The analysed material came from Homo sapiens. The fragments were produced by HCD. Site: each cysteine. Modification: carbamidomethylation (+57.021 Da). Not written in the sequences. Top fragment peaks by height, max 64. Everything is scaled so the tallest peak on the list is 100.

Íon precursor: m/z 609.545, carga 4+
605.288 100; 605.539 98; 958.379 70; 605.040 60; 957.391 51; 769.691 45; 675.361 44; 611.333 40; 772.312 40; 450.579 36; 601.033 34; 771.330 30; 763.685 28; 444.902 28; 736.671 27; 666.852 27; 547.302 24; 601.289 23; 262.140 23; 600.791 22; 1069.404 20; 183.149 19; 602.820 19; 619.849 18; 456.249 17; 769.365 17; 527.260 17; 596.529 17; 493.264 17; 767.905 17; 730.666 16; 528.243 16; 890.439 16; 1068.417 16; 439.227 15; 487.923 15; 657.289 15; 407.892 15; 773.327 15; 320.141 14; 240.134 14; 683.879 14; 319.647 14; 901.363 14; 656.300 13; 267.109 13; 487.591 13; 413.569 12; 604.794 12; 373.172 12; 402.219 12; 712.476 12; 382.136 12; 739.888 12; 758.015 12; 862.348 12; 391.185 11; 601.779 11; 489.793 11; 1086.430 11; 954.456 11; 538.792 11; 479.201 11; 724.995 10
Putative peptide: KVEKVKHEDQQQGEDEHQ[Deamidated]DK 95%
Modifications: deamidation on Q18
Taxon: Homo sapiens
Precursor neutral mass: 2434.151 Da
Order not shown by the fragments: E3-K6, H7-E8
Fragment matches: y_2 (262.140), y_3 (391.185), y_4 (528.243), y_5 (657.289), y_6 (772.312), y_7 (901.363), y_8 (958.379), y_9 (1086.430), y_14(2+) (862.348), y_18(3+) (736.671), y_19(3+) (769.691), b_6 (712.476), b_8(2+) (489.793), b_9(2+) (547.302), b_10(2+) (611.333), b_10(3+) (407.892), b_11(2+) (675.361), b_11(3+) (450.579), b_12(3+) (493.264), b_13(2+) (767.905), b_16(2+) (954.456), b_19(3+) (763.685), y_3-H2O (373.172), y_5-H2O(2+) (320.141), y_9-H2O (1068.417), y_9-NH3 (1069.404), b_9-NH3(2+) (538.792), b_10-NH3(2+) (602.820), b_11-NH3(2+) (666.852), precursor-H2O(4+) (605.040), precursor-NH3(4+) (605.288), HE internal (267.109), HED internal (382.136), precursor-NH3(4+) isotope (605.539)